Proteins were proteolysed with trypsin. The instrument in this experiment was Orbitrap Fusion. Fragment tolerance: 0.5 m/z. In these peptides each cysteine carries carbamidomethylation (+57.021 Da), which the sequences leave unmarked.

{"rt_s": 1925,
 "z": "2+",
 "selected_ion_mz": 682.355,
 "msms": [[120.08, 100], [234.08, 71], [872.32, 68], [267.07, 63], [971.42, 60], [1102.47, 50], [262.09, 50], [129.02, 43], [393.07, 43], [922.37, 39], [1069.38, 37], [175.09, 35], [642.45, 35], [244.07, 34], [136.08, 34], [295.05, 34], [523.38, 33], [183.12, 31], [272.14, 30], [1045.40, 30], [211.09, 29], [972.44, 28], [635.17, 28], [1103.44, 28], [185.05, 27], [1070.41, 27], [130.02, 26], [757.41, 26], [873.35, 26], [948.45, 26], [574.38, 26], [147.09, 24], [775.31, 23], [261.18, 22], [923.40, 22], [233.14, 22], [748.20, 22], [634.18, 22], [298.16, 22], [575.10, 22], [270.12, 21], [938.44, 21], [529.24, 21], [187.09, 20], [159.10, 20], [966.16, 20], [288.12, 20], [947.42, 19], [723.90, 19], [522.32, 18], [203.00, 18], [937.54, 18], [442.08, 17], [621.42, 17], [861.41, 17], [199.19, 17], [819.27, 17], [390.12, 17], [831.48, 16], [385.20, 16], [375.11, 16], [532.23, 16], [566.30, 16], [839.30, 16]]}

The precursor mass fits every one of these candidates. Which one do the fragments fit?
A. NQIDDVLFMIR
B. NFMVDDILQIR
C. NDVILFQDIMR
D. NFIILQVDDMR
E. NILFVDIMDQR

B, i.e. NFMVDDILQIR.

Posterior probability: 99%
Ions assigned: immonium F at 120.08 | y1 at 175.09 | a2 at 234.08 | b2-H2O at 244.07 | b2 at 262.09 | y2-H2O at 270.12 | y2 at 288.12 | b3-H2O at 375.11 | b3 at 393.07 | y4 at 529.24 | y5 at 642.45 | y6 at 757.41 | y7 at 872.32 | y7 isotope at 873.35 | b8 at 948.45 | y8 at 971.42 | y8 isotope at 972.44 | y9 at 1102.47 | y9 isotope at 1103.44